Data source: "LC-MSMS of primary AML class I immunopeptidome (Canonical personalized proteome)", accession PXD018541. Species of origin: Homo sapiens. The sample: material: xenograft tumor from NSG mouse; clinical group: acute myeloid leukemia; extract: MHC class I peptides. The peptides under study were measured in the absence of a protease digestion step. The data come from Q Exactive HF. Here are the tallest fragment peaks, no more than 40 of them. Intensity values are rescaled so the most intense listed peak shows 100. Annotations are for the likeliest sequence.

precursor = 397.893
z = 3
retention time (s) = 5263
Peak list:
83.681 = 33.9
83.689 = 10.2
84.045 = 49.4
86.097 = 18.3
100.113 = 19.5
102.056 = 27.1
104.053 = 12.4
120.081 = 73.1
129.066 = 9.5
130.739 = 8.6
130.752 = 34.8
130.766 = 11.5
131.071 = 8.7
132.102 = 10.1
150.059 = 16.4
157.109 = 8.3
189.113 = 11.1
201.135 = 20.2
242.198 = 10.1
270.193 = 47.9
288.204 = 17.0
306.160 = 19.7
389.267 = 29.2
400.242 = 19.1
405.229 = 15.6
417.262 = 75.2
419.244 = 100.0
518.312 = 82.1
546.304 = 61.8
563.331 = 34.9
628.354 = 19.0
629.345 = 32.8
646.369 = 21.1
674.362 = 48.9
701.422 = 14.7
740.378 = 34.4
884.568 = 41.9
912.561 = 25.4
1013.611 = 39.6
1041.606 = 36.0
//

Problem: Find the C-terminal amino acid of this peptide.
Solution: Residue: leucine or isoleucine (L/I).

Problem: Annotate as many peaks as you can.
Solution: 132.102: y1 +I | 288.204: y2 +R | 419.244: y3 +M | 518.312: y4 +V | 646.369: y5 +Q | 270.193: b2 +RL | 417.262: b3 +F | 546.304: b4 +E | 674.362: b5 +Q | 629.345: y5-NH3 | 242.198: a2 | 389.267: a3 | 84.045: Imm-E-H2O | 86.097: Imm-L/I | 102.056: Imm-E | 104.053: Imm-M | 120.081: Imm-F

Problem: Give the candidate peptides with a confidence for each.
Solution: RLFEQVMRI
ID confidence: 0.99

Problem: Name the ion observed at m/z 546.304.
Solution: mz=546.304; ion=b4; description=the first 4 residues (RLFE), charge 1+

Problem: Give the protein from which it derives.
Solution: Myeloperoxidase (MPO, P05164), residues 571 to 579.